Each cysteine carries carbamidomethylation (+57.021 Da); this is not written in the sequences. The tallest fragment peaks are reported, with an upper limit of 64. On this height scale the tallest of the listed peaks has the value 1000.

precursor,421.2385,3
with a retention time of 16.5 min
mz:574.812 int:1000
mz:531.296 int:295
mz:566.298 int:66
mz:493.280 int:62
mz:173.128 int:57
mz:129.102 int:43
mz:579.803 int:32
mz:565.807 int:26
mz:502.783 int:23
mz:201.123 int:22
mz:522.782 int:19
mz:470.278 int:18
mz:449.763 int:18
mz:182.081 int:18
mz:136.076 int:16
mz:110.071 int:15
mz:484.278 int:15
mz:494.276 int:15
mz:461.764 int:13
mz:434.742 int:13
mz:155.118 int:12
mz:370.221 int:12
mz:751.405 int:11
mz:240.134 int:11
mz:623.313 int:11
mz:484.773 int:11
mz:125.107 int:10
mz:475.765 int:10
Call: LSGPRKGREVY
Assignment confidence: very strong, 99%
Runners-up: nothing close
Modifications: none
Formula: C55H92N18O16
Theoretical neutral mass: 1260.6939 Da
Precursor mass error: -0.2 ppm
Explained intensity: 85%
Bond coverage: 7 of 10
Protein: Large ribosomal subunit protein eL18 (RPL18, Q07020)
Neutral mass: 1260.694 Da
Marked peaks:
574.81 → y10^2+
531.30 → y9^2+
566.30 → y4
173.13 → a2
565.81 → y10-H2O^2+
502.78 → y8^2+
201.12 → b2
522.78 → y9-NH3^2+
182.08 → y1
136.08 → immonium Y
494.28 → b5-NH3
751.41 → y6
240.13 → b3-H2O
623.31 → y5

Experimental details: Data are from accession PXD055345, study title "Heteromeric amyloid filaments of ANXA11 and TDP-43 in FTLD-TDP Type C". The material is from Homo sapiens. Recorded for this sample: material: prefrontal cortex, sarkosyl-insoluble filament extract; clinical group: FTLD-TDP type C; extract: sarkosyl-insoluble, chymotrypsin digest; fraction: 3. Protease for the digest: chymotrypsin. Instrument used: Q Exactive Plus. Fragmentation used: HCD.